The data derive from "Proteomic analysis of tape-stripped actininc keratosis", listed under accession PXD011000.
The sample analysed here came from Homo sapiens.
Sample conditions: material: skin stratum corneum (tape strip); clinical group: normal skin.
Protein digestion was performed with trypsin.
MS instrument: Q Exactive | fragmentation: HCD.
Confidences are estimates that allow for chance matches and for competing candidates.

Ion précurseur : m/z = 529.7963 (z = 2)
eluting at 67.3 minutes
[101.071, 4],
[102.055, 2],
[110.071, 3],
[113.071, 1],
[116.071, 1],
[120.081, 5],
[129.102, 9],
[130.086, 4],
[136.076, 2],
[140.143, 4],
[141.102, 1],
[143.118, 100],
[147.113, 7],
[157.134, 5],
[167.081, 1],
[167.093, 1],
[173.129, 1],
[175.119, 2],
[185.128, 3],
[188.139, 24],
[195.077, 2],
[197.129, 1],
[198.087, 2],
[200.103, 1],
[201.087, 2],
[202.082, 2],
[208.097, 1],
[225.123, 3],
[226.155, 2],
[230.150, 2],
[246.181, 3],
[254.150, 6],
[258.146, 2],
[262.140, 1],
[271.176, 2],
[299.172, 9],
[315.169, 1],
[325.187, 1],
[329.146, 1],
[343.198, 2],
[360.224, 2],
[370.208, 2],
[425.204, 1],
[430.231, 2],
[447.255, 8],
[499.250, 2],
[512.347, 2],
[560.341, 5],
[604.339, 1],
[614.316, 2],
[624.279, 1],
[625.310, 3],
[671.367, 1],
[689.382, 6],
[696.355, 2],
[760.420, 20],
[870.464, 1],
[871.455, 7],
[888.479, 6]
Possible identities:
1. [Carbamidomethyl]-LQAEISNVK: 0.90
Modifications: carbamidomethylation on the N-terminus; Chemical formula: C45H79N13O16; Matched intensity: 69%; From protein: Keratin, type II cytoskeletal 1b (KRT77, Q7Z794); Protein positions: 392-400; Measured neutral mass: 1057.578 Da
Annotation: 147.113 [y1], 246.181 [y2], 360.224 [y3], 447.255 [y4], 560.341 [y5], 689.382 [y6], 760.420 [y7], 888.479 [y8], 299.172 [b2], 370.208 [b3], 499.250 [b4], 129.102 [y1-H2O], 130.086 [y1-NH3], 343.198 [y3-NH3], 430.231 [y4-NH3], 671.367 [y6-H2O], 870.464 [y8-H2O], 871.455 [y8-NH3], 143.118 [a1], 271.176 [a2], 200.103 [int. QA], 201.087 [int. AE], 202.082 [int. SN], 315.169 [int. ISN], 329.146 [int. QAE], 101.071 [immonium Q], 102.055 [immonium E]